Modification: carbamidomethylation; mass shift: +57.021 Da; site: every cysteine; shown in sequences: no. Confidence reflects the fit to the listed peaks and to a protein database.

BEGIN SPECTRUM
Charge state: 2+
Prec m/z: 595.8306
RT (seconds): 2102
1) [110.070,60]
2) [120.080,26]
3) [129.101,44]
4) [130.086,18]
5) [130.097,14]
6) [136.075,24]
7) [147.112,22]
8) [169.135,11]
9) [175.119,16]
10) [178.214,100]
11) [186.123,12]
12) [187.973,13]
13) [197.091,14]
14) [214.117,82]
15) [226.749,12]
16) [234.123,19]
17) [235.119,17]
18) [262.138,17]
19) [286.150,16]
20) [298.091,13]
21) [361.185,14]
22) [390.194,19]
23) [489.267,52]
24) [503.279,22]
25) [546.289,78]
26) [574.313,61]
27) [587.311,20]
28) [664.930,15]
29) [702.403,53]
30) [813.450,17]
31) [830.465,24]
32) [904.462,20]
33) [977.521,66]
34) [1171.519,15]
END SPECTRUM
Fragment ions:
m/z 147.11: y1
m/z 390.19: y3
m/z 503.28: y4
m/z 574.31: y5
m/z 702.40: y6
m/z 830.47: y7
m/z 977.52: y8
m/z 489.27: y8++
m/z 546.29: y9++
m/z 214.12: b2
m/z 361.19: b3
m/z 129.10: y1-H2O
m/z 130.09: y1-NH3
m/z 813.45: y7-NH3
m/z 197.09: b2-NH3
m/z 186.12: a2
m/z 587.31: prec-NH3++
m/z 120.08: imm F
Interpretation: VNFQKAINEK (confidence 0.99)
Theoretical neutral mass: 1189.6455 Da; Precursor error: +0.9 ppm; Intensity explained: 63%; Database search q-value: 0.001; Specificity: one end was not made by the enzyme

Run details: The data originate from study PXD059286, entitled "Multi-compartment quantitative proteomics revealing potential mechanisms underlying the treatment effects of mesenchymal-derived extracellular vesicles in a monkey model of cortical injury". The sample under study is from Macaca mulatta. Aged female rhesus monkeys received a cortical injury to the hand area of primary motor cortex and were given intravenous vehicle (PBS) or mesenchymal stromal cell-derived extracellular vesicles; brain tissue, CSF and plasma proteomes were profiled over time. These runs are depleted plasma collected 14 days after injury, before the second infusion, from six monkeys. Sample conditions: material: depleted plasma; health: cortical injury of primary motor cortex; time: 14 days after injury (before second infusion). The peptides come from proteins digested with trypsin. The spectra come from Orbitrap Fusion Lumos, and fragmentation was by HCD.